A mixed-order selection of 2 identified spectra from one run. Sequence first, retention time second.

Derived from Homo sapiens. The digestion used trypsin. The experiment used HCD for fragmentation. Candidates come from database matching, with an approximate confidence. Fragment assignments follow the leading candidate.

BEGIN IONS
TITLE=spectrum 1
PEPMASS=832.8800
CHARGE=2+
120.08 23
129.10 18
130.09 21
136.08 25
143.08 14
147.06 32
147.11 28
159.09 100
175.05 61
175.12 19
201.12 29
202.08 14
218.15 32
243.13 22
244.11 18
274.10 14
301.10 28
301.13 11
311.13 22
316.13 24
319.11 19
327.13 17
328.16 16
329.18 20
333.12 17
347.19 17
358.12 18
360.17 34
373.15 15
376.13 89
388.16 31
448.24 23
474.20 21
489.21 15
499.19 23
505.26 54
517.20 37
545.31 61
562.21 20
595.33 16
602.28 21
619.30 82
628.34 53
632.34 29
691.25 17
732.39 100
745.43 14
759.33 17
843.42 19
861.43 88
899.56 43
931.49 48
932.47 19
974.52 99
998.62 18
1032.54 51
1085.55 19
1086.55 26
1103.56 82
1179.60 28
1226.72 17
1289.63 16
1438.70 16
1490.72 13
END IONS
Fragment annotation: 129.10 (y1-H2O), 130.09 (y1-NH3), 147.06 (a1), 147.11 (y1), 159.09 (imm(W)), 175.05 (b1), 201.12 (y2-NH3), 202.08 (internal SGG), 218.15 (y2), 243.13 (internal EL), 244.11 (internal GW), 301.10 (b3-H2O), 301.13 (internal GGW), 316.13 (internal WE), 319.11 (b3), 329.18 (y3-H2O), 347.19 (y3), 358.12 (b4-H2O), 373.15 (internal GWE), 376.13 (b4), 388.16 (internal SGGW), 448.24 (y4), 505.26 (y5), 562.21 (b5), 619.30 (y6), 691.25 (b6), 732.39 (y7), 843.42 (y8-H2O), 861.43 (y8), 974.52 (y9), 1085.55 (y10-H2O), 1086.55 (y10-H2O isotope), 1103.56 (y10), 1289.63 (y11), 1490.72 (y14)
ID: [+43.0058]-MSGGWELELNGTEAK - firm, 99%
RT: 93.8 min

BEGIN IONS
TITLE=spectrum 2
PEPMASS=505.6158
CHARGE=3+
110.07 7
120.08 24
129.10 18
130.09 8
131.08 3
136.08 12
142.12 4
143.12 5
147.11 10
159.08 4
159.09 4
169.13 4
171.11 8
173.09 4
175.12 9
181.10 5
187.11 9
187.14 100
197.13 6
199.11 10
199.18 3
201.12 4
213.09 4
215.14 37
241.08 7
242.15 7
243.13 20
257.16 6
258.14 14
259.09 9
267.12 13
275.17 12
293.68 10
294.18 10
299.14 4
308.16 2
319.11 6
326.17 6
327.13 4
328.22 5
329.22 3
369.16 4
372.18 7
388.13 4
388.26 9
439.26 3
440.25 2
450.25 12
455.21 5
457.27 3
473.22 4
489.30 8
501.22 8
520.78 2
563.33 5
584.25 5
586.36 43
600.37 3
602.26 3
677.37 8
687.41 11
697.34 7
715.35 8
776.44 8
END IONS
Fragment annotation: 129.10 (y1-H2O), 130.09 (y1-NH3), 147.11 (y1), 171.11 (internal TP-CO), 181.10 (internal TP-H2O), 187.14 (a2), 197.13 (b2-H2O), 199.11 (internal TP), 215.14 (b2), 241.08 (internal EE-H2O), 242.15 (internal IQ), 243.13 (internal LE), 257.16 (y2-H2O), 258.14 (y2-NH3), 259.09 (internal EE), 275.17 (y2), 293.68 (y5 2+), 328.22 (b3), 372.18 (internal LEE), 388.13 (internal EEE), 388.26 (y3), 439.26 (b4-H2O), 440.25 (internal PTIQ), 457.27 (b4), 473.22 (internal EEIT), 489.30 (y4), 501.22 (internal LEEE), 520.78 (y9-H2O 2+), 586.36 (y5), 687.41 (y6), 697.34 (b6-H2O), 715.35 (b6)
ID: TILEEEITPTIQK - firm, 99%
RT: 75.6 min